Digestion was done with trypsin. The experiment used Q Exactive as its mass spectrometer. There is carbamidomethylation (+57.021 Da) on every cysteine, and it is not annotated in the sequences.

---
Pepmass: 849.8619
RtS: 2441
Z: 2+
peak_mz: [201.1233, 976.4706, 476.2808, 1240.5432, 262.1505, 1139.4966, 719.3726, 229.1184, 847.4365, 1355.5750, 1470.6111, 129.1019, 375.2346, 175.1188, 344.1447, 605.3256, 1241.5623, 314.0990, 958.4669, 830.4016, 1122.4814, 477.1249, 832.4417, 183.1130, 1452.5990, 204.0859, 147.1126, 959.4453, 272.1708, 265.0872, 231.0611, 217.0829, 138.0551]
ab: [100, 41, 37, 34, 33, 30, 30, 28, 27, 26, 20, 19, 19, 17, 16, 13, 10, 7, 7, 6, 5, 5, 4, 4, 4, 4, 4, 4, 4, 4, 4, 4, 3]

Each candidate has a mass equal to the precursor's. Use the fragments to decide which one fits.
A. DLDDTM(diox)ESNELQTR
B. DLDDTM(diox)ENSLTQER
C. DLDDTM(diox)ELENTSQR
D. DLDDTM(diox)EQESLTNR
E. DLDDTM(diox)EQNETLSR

E

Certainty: 90%
Fragment matches: y1 = 175.1188 | a2 = 201.1233 | DT internal = 217.0829 | b2 = 229.1184 | DD internal = 231.0611 | y2 = 262.1505 | TM(diox) internal = 265.0872 | b3 = 344.1447 | y3 = 375.2346 | y4 = 476.2808 | y5 = 605.3256 | y6 = 719.3726 | y7-NH3 = 830.4016 | y8-H2O = 958.4669 | y8-NH3 = 959.4453 | y8 = 976.4706 | y9-NH3 = 1122.4814 | y9 = 1139.4966 | y10 = 1240.5432 | y11 = 1355.5750 | y12-H2O = 1452.5990 | y12 = 1470.6111